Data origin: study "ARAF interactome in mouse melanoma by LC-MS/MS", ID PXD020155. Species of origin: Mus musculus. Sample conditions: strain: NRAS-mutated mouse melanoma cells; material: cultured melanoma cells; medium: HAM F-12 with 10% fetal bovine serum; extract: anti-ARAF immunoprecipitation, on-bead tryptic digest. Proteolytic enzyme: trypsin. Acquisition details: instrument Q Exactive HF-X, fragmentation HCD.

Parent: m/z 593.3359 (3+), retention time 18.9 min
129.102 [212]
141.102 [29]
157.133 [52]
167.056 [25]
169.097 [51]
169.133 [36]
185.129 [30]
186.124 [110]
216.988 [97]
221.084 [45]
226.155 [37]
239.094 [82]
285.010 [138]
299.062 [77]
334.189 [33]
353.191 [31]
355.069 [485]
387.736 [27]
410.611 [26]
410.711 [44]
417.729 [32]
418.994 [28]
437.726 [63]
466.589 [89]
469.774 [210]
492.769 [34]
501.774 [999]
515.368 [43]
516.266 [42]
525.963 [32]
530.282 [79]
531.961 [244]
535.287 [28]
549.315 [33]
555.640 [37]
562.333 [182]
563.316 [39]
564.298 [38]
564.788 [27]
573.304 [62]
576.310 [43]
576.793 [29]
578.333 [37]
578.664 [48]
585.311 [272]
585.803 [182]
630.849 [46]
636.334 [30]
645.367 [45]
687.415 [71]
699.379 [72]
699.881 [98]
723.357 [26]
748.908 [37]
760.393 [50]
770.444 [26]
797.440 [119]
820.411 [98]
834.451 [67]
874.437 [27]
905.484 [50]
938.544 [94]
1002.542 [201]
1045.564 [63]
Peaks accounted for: 535.287 -> y5 | 636.334 -> y6 | 723.357 -> y7 | 820.411 -> y8 | 410.711 -> y8^2+ | 1045.564 -> y10 | 630.849 -> y12^2+ | 699.379 -> y13^2+ | 748.908 -> y14^2+ | 797.440 -> y15^2+ | 531.961 -> y15^3+ | 555.640 -> y16^3+ | 185.129 -> b2 | 578.333 -> y11-H2O^2+ | 563.316 -> b11-NH3^2+ | 699.881 -> b14-NH3^2+ | 157.133 -> a2
Shortlist:
1. LAPVHSKPKPSTTATSR [0.90]
Elemental formula: C77H132N24O24
Error: +0.7 ppm
Explained intensity: 19%
Bond coverage: 10 of 16
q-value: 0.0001
Measured neutral mass: 1776.986 Da
Order taken from the database: S6-K7, P8-K9, T13-R17
Probable second peptide in the scan: GKPAM(ox)GDVLRK [z=2] - 186.124 -> b2 | 515.368 -> y4 | 687.415 -> y6 | 834.451 -> y7 | 905.484 -> y8 | 1002.542 -> y9